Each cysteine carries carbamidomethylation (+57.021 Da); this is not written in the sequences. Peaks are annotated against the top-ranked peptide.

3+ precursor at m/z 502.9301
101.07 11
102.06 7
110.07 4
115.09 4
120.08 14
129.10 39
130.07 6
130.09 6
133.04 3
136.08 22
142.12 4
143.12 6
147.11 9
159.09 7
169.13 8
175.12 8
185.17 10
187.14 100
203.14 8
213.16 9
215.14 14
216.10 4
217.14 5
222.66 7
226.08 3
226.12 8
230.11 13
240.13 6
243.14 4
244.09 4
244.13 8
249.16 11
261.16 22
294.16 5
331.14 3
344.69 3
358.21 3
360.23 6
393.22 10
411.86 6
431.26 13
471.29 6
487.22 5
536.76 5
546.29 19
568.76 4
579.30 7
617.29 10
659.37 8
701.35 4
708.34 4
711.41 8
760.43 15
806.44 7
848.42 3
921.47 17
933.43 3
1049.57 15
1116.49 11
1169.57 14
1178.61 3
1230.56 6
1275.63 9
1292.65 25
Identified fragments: 187.14 (a2), 129.10 (y1-H2O), 1292.65 (y11), 261.16 (y2), 546.29 (y5), 921.47 (y8), 1049.57 (y9), 120.08 (immonium F), 215.14 (b2), 431.26 (y4), 1275.63 (y11-NH3), 147.11 (y1), 659.37 (y6), 244.13 (y2-NH3), 102.06 (immonium E), 806.44 (y7), 360.23 (y3), 130.09 (y1-NH3), 487.22 (int. NEKD), 701.35 (b6), 244.09 (int. NE), 216.10 (int. NE-CO), 848.42 (b7), 226.08 (int. NE-H2O), 1178.61 (y10)
Candidate peptides:
1. TINEKDFLDAVNK	secure
Modified residues: none; Calculated mass: 1505.7726 Da; Precursor neutral mass: 1505.768 Da; Residues the ladder does not order: T1-I2

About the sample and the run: In terms of species, the sample is from Trypanosoma brucei. Conditions of this sample: material: cells; time: bloodstream form. Enzyme used for proteolysis: trypsin. Instrument of acquisition: Q Exactive. The software merged each recognised isotope cluster into one peak at charge 1.